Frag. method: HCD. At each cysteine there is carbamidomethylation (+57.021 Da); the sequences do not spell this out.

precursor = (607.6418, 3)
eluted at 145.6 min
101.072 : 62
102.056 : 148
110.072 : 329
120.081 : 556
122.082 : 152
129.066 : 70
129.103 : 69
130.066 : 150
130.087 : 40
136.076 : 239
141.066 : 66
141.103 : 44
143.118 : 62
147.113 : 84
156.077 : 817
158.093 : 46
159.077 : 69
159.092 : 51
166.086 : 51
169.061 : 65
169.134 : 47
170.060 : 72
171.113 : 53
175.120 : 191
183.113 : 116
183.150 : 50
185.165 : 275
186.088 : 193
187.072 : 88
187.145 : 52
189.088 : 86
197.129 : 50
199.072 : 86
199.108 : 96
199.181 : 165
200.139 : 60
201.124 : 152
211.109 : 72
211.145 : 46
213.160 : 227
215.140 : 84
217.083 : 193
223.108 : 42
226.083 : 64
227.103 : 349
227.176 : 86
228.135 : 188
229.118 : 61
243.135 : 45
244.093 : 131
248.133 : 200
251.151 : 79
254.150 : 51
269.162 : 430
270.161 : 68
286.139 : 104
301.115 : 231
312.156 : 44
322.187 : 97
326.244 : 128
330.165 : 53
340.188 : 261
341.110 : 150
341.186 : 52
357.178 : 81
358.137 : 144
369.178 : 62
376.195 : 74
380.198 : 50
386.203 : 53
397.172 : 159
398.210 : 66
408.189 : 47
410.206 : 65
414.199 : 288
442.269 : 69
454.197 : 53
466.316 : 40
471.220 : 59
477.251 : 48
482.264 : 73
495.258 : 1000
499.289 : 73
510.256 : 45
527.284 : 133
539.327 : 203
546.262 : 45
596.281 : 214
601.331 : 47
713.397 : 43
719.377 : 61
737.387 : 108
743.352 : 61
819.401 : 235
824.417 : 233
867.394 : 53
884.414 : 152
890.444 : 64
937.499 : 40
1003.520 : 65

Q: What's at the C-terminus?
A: Histidine, symbol H.

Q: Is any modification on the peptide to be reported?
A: No, none to report.

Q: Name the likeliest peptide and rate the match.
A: {"INEGIGQGDLSELPELH": "99%"}

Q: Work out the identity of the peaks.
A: {"156.08": "y1", "269.16": "y2", "495.26": "y4", "248.13": "y4²⁺", "737.39": "y6", "824.42": "y7", "937.50": "y8", "228.14": "b2", "357.18": "b3", "414.20": "b4", "527.28": "b5", "884.41": "b9", "251.15": "y2-H2O", "380.20": "y3-H2O", "477.25": "y4-H2O", "719.38": "y6-H2O", "211.11": "b2-NH3", "397.17": "b4-NH3", "510.26": "b5-NH3", "867.39": "b9-NH3", "200.14": "a2", "386.20": "a4", "499.29": "a5", "286.14": "internal GDL", "301.12": "internal NEG", "312.16": "internal LSE-H2O", "330.17": "internal LSE", "340.19": "internal ELP", "358.14": "internal GQGD", "101.07": "immonium Q", "102.06": "immonium E", "110.07": "immonium H"}

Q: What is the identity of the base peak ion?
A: Assignment for m/z 495.258: y4, i.e. the last 4 residues (PELH), charge 1+.